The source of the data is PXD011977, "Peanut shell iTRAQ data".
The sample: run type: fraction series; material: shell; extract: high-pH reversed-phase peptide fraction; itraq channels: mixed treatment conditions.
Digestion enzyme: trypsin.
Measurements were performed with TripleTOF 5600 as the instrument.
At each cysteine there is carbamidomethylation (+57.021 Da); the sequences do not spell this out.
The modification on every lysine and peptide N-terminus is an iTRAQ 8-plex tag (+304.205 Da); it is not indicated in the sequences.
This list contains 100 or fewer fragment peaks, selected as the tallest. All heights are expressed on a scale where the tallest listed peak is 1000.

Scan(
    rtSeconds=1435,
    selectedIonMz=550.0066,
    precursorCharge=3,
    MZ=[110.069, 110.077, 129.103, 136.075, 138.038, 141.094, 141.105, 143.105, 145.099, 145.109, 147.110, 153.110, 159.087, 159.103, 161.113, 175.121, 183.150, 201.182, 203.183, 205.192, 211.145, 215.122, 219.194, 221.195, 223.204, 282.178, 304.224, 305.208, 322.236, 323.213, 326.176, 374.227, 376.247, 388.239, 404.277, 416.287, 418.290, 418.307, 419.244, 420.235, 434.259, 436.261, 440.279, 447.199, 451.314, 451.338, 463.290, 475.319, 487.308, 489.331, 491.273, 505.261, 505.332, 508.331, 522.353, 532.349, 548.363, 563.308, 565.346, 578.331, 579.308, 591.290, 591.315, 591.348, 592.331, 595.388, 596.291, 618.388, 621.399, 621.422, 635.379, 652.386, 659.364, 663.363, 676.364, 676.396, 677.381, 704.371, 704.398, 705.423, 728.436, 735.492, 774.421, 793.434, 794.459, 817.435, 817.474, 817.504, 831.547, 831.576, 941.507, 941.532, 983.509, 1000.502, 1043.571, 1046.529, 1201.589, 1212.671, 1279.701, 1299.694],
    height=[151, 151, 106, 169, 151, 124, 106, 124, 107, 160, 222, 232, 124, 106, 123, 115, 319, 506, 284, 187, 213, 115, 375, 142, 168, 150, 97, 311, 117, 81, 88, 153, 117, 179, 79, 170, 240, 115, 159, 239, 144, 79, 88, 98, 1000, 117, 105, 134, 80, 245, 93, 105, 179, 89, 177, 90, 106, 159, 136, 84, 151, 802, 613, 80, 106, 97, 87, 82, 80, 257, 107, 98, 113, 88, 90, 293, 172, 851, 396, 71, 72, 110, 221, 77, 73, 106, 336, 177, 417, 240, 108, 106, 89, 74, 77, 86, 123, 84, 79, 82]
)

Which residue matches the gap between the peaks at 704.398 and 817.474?
Delta = 113.076; match: leucine or isoleucine (L/I) (residue mass 113.084).

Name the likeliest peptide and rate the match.
DGNLIPLAVK [very likely]

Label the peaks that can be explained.
451.314	y1
591.315	b3
831.547	y5
704.398	b4
817.474	b5
676.396	a4
621.422	y3
420.235	b1
416.287	y5^2
563.308	a3

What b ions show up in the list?
b1, b3, b4 and b5.

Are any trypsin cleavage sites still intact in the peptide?
None present.

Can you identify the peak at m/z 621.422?
At m/z 621.422: y3, corresponding to the last 3 residues (AVK), charge 1+.

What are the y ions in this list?
y1, y3 and y5.